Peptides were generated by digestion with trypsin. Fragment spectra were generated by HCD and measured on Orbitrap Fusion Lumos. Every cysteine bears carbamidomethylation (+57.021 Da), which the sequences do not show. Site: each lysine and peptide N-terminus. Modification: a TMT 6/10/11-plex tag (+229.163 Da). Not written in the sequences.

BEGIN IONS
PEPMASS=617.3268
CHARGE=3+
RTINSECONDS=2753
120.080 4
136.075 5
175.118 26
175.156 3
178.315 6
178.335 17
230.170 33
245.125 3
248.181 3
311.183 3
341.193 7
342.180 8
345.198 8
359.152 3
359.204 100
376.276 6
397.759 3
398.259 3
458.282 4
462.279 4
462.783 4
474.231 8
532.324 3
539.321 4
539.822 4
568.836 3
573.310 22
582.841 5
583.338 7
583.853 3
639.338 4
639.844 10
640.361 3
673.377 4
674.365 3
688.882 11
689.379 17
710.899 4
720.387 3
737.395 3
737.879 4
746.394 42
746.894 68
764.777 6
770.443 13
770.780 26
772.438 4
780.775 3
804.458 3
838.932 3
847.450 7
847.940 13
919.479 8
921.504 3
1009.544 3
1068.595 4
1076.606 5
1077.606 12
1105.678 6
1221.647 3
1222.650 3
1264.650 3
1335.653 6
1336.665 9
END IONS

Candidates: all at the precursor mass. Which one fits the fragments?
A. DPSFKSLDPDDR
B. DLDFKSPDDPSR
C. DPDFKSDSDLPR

Choice B (DLDFKSPDDPSR). Matched b and y ions by option: 2 for A, 12 for B and 2 for C.

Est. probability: 99%
Interpreted peaks:
imm F 120.080
y1 175.118
cleaved tag 230.170
y2-17 245.125
y3-18 341.193
y3-17 342.180
b1 345.198
y3 359.204
b2 458.282
y4 474.231
b5^2+ 539.321
b5^2+ M+1 539.822
b3 573.310
b6^2+ 582.841
b6^2+ M+1 583.338
y9^2+ 639.338
b8^2+ 688.882
b8^2+ M+1 689.379
b4 720.387
b9-18^2+ 737.395
b9-17^2+ 737.879
b9^2+ 746.394
b9^2+ M+1 746.894